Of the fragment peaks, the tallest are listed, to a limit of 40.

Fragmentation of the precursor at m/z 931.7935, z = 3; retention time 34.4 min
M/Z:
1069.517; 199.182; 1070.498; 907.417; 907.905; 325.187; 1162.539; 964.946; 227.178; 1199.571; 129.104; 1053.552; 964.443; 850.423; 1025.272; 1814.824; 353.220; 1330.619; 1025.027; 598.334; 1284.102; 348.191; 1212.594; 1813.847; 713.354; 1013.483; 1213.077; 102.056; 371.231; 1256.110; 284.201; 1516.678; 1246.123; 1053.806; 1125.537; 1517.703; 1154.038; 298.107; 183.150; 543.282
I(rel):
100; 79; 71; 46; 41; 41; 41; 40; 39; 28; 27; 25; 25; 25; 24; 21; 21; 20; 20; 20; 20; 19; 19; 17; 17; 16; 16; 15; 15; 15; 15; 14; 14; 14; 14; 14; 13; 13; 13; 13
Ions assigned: y4 at 348.191; y6 at 598.334; y7 at 713.354; y8 at 850.423; y9 at 1013.483; y10 at 1199.571; y11 at 1330.619; y12 at 1516.678; y15 at 1813.847; y15²⁺ at 907.417; y16²⁺ at 964.443; y18²⁺ at 1069.517; y20²⁺ at 1162.539; y23²⁺ at 1284.102; b2 at 227.178; b3 at 284.201; b4 at 371.231; y1-H2O at 129.104; y19-NH3²⁺ at 1125.537; y20-NH3²⁺ at 1154.038; b4-H2O at 353.220; a2 at 199.182; immonium E at 102.056; y16²⁺+i at 964.946
Candidate peptides: {"ILGSVGEPINPEAWMWYHDHIGGSK": 0.99}
Molecular formula: C128H185N33O36S
Precursor error: +7.4 ppm
Matched intensity: 65%
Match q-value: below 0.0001
Residues the ladder does not order: G6-E7, P8-I9, P11-A13, H20-I21, G22-K25

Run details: Mid-exponential cells pelleted, sonicated, reduced (DTT), urea-denatured, acrylamide-alkylated, protein aggregation capture on magnetic beads, on-bead trypsin digestion, C8 cleanup; label-free nLC-MS/MS on Orbitrap Exploris 480. Experimental condition: material: cells; genotype: wild type; treatment: electron donor: ethanol; dose: 20 mM; medium: sulfate basal medium with cobalt and vitamin B12; time: mid-exponential phase. Proteins were subjected to digestion with trypsin. MS instrument: Orbitrap Exploris 480 | fragmentation: HCD.